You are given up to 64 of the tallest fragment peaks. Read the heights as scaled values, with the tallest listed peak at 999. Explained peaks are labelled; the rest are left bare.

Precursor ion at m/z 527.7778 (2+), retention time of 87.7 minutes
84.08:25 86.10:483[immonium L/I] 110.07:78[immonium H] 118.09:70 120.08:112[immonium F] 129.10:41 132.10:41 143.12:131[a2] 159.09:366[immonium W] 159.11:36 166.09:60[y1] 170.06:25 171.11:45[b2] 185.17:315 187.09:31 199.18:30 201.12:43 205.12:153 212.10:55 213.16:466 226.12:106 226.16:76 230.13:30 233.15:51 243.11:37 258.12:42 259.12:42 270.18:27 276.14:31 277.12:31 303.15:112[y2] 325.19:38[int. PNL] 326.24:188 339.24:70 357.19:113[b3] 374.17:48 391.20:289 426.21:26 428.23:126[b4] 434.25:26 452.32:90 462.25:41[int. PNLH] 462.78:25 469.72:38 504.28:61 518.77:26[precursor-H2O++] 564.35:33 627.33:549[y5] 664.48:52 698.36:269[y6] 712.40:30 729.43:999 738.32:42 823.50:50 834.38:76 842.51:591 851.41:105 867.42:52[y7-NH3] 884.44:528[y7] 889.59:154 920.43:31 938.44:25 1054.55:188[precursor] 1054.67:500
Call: GLWAPNLHF, 99%
Chemical formula: C52H71N13O11 | Calculated mass: 1053.5396 Da | Share of listed intensity explained: 38% | Organism: Homo sapiens | Observed mass: 1053.541 Da
Looks chimeric with: VLLPKLPQF, 2+, precursor 527.84. Ions: 213.16 [b2], 326.24 [b3], 391.20 [y3], 504.28 [y4], 664.48 [b6], 729.43 [y6], 842.51 [y7], 889.59 [b8]

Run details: The sample was prepared from Homo sapiens. Digestion enzyme: none used. MS/MS acquired on Orbitrap Fusion.